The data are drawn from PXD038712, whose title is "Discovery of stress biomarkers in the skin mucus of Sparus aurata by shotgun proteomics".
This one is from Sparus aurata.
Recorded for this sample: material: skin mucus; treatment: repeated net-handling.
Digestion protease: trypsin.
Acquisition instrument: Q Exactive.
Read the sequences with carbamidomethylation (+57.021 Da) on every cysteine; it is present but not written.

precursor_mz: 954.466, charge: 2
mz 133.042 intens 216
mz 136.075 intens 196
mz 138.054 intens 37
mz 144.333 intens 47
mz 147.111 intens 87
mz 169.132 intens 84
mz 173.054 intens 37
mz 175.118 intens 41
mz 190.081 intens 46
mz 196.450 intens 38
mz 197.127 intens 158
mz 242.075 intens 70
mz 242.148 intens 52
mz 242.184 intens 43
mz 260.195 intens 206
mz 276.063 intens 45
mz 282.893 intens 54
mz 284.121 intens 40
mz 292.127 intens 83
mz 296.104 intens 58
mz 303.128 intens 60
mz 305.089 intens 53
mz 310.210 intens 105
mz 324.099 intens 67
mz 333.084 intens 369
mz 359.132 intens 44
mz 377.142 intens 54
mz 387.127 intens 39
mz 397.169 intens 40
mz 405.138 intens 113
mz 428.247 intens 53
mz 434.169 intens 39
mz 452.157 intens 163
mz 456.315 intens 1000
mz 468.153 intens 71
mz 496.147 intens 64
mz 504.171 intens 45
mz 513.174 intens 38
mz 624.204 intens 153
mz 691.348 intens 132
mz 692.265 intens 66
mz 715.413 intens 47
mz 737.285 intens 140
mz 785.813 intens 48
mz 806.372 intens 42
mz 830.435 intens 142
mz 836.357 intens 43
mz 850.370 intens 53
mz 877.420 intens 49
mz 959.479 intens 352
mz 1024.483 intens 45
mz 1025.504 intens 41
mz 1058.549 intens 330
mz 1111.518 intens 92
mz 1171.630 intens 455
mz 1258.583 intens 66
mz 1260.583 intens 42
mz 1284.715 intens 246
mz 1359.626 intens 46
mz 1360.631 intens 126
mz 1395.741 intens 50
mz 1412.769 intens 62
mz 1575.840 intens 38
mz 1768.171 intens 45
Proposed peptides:
- GDCYQILVEDCVPVLK: high, 99%
Calculated mass: 1906.9169 Da | Share of listed intensity explained: 75% | From protein: Spermine synthase (SMS, A0A671TST9) | Species: Sparus aurata | Observed mass: 1906.917 Da | Order taken from the database: G1-D2, C11-V12, P13-V14
Fragment matches:
mz 133.042 intens 216 C(cam) immonium
mz 136.075 intens 196 Y immonium
mz 138.054 intens 37 ?
mz 144.333 intens 47 ?
mz 147.111 intens 87 y1
mz 169.132 intens 84 VP-CO internal
mz 173.054 intens 37 b2
mz 175.118 intens 41 ?
mz 190.081 intens 46 ?
mz 196.450 intens 38 ?
mz 197.127 intens 158 VP internal
mz 242.075 intens 70 ?
mz 242.148 intens 52 QI internal
mz 242.184 intens 43 y2-H2O
mz 260.195 intens 206 y2
mz 276.063 intens 45 DC internal
mz 282.893 intens 54 ?
mz 284.121 intens 40 ?
mz 292.127 intens 83 YQ internal
mz 296.104 intens 58 CY-CO internal
mz 303.128 intens 60 ?
mz 305.089 intens 53 a3
mz 310.210 intens 105 PVL internal
mz 324.099 intens 67 CY internal
mz 333.084 intens 369 b3
mz 359.132 intens 44 ?
mz 377.142 intens 54 ?
mz 387.127 intens 39 ?
mz 397.169 intens 40 ?
mz 405.138 intens 113 ?
mz 428.247 intens 53 ?
mz 434.169 intens 39 ?
mz 452.157 intens 163 CYQ internal
mz 456.315 intens 1000 y4
mz 468.153 intens 71 a4
mz 496.147 intens 64 b4
mz 504.171 intens 45 VEDC internal
mz 513.174 intens 38 ?
mz 624.204 intens 153 b5
mz 691.348 intens 132 ?
mz 692.265 intens 66 ?
mz 715.413 intens 47 y6
mz 737.285 intens 140 b6
mz 785.813 intens 48 ?
mz 806.372 intens 42 ?
mz 830.435 intens 142 y7
mz 836.357 intens 43 ?
mz 850.370 intens 53 b7
mz 877.420 intens 49 ?
mz 959.479 intens 352 y8
mz 1024.483 intens 45 ?
mz 1025.504 intens 41 ?
mz 1058.549 intens 330 y9
mz 1111.518 intens 92 ?
mz 1171.630 intens 455 y10
mz 1258.583 intens 66 ?
mz 1260.583 intens 42 ?
mz 1284.715 intens 246 y11
mz 1359.626 intens 46 ?
mz 1360.631 intens 126 ?
mz 1395.741 intens 50 y12-NH3
mz 1412.769 intens 62 y12
mz 1575.840 intens 38 y13
mz 1768.171 intens 45 ?